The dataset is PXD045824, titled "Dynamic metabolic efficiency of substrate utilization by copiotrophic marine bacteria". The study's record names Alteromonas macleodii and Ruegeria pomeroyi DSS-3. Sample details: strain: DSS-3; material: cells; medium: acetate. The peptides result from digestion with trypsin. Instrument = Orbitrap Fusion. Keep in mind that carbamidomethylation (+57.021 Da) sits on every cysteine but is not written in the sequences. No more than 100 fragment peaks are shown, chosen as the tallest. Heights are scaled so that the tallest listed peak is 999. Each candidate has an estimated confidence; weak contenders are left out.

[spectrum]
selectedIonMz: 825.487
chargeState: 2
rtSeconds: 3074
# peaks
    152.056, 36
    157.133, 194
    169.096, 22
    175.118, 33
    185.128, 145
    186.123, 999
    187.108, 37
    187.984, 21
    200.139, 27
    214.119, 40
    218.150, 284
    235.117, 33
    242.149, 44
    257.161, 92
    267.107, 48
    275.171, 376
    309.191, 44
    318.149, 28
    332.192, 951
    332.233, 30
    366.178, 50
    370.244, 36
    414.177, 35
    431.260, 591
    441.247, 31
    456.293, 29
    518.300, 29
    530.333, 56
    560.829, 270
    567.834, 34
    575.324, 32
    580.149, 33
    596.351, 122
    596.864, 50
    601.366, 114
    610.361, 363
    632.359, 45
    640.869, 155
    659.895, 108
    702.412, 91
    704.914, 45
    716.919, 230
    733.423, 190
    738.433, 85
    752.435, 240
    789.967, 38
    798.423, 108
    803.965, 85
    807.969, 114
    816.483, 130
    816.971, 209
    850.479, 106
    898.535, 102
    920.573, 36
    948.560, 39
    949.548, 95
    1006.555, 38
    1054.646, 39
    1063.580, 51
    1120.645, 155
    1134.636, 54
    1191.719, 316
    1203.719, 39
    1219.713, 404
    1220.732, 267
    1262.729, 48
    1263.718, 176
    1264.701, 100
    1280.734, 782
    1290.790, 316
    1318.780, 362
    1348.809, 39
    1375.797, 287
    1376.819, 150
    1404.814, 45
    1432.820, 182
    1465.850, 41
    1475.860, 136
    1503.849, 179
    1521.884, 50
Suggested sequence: ALGKPERPVTAVVGGAK (confident, 99%)
Modifications: none
Theoretical neutral mass: 1648.9624 Da
Matched intensity: 79%
Cleavages seen: 13 of 16
Source protein: Phosphoglycerate kinase (pgk, Q5LR94)
Residues: 181-197
Species: Ruegeria pomeroyi
Residues the ladder does not order: P5-R7, P8-V9
Ions assigned:
- y2, 218.150
- y3, 275.171
- y4, 332.192
- y5, 431.260
- y6, 530.333
- y7, 601.366
- y8, 702.412
- y10, 898.535
- y13, 1280.734
- y13++, 640.869
- y14++, 704.914
- y15, 1465.850
- y15++, 733.423
- y16++, 789.967
- b2, 185.128
- b3, 242.149
- b4, 370.244
- b7, 752.435
- b9, 948.560
- b11, 1120.645
- b11++, 560.829
- b12, 1219.713
- b12++, 610.361
- b13, 1318.780
- b13++, 659.895
- b14, 1375.797
- b15, 1432.820
- b15++, 716.919
- b16, 1503.849
- y2-H2O, 200.139
- y3-H2O, 257.161
- y13-H2O, 1262.729
- y13-NH3++, 632.359
- a2, 157.133
- a12, 1191.719
- a13, 1290.790
- a16, 1475.860
- precursor-H2O++, 816.483
- precursor-NH3++, 816.971
- internal-GK, 186.123
- internal-VGG, 214.119